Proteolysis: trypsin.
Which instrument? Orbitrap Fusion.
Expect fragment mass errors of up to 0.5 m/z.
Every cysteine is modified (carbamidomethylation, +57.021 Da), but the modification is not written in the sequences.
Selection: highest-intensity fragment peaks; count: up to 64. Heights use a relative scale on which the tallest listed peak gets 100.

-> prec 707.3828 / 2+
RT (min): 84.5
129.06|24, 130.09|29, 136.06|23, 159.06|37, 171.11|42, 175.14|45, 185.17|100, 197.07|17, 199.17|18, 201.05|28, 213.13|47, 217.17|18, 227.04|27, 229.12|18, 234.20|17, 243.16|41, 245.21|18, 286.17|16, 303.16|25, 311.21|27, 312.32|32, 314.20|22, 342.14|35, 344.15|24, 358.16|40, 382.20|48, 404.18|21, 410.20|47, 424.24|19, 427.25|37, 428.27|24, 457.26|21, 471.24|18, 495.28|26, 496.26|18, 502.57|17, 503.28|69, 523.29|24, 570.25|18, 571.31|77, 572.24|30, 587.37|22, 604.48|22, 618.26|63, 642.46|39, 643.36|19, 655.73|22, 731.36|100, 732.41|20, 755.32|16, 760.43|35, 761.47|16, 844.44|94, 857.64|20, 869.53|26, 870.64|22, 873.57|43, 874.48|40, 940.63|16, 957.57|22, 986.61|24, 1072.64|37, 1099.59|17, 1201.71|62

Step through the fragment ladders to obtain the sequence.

Precursor neutral mass is 1412.751 Da (m/z 707.3828, charge state 2+).

y ladder as read from the C-terminus, with water plus a proton (19.018) as the base:
y1 175.14: +156.12 = R
y2 303.16: +128.02 = K/Q
y4 503.28: +200.12 = a gap consistent with A + E, or L/I + S, or T + V
y5 618.26: +114.98 = D
y6 731.36: +113.10 = L/I
y7 844.44: +113.08 = L/I
y8 957.57: +113.13 = L/I
y9 1072.64: +115.07 = D
y10 1201.71: +129.07 = E
The whole peptide (MH+) lies 212.05 above the last y ion, matching a gap consistent with D + P, or L/I + V

b series, N-terminal residue first, counted from a proton (1.007):
b2 213.13: +212.12 = a gap consistent with D + P, or L/I + V
b3 342.14: +129.01 = E
b4 457.26: +115.12 = D
b5 570.25: +112.99 = L/I

Result: {212.12}EDLLLD{200.12}(K/Q)R, incomplete where a mass is shown. Read L as L or I.

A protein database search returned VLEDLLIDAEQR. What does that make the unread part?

Gap 212.12 -> VL (212.152)
Gap 200.12 -> AE (200.080)
Peptide mass: 1412.751 Da (calculated).

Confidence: 99%
Fragment annotation:
* 175.14 = y1
* 303.16 = y2
* 503.28 = y4
* 618.26 = y5
* 731.36 = y6
* 844.44 = y7
* 957.57 = y8
* 1072.64 = y9
* 1201.71 = y10
* 213.13 = b2
* 342.14 = b3
* 457.26 = b4
* 570.25 = b5
* 286.17 = y2-NH3
* 185.17 = a2
* 314.20 = a3
* 732.41 = y6 isotope